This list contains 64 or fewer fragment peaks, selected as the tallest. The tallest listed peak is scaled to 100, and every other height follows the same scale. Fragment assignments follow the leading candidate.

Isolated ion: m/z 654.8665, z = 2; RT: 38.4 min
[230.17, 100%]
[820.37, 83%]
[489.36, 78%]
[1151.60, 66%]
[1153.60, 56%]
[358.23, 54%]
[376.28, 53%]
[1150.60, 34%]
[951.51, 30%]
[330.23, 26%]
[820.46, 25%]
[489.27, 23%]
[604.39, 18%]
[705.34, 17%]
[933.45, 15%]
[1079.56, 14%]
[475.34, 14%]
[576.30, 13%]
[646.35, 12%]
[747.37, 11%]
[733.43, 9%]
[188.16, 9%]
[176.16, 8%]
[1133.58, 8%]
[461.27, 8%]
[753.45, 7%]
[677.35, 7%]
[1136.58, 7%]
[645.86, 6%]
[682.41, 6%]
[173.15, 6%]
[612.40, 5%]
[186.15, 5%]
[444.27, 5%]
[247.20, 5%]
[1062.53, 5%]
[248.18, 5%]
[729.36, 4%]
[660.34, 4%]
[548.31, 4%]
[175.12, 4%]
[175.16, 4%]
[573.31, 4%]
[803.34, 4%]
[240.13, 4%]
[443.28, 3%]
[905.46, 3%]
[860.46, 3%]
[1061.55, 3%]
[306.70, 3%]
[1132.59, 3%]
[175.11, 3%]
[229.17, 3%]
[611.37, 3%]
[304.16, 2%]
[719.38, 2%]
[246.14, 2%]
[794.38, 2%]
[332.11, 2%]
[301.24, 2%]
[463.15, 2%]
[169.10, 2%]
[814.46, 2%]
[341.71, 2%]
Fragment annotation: 376.28 (y1 +K[TMT6plex]) | 489.36 (y2 +L) | 604.39 (y3 +D) | 733.43 (y4 +E) | 820.46 (y5 +S) | 951.51 (y6 +M) | 358.23 (b1 +[TMT6plex]-Q) | 489.27 (b2 +M) | 576.30 (b3 +S) | 705.34 (b4 +E) | 820.37 (b5 +D) | 933.45 (b6 +L) | 803.34 (b5-NH3) | 330.23 (a1) | 461.27 (a2) | 548.31 (a3) | 677.35 (a4) | 905.46 (a6) | 645.86 (parent-H2O 2+) | 646.35 (parent-NH3 2+) | 332.11 (SED internal) | 463.15 (MSED internal) | 230.17 (intact tag)
Shortlist:
1. [TMT6plex]-QMSEDLK[TMT6plex] 0.99
Calculated mass: 1307.7161 Da | Error: +1.8 ppm | Share of listed intensity explained: 64% | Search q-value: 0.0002 | Protein match: Nuclear pore glycoprotein p62 (Nup62, Q7JXF5) | Protein positions: 322-328 | Species: Drosophila melanogaster

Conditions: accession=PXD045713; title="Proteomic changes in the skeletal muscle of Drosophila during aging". The sample was sourced from Drosophila melanogaster. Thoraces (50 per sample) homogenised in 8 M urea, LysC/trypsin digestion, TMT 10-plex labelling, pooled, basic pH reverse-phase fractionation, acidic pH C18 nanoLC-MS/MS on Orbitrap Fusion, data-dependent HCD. Sample conditions: run type: fraction series; strain: w1118; material: thorax (skeletal muscle), male; mixed conditions: age 1 week and 8 weeks; fraction: 9. The digestion used trypsin. Instrument and fragmentation method: Orbitrap Fusion, HCD.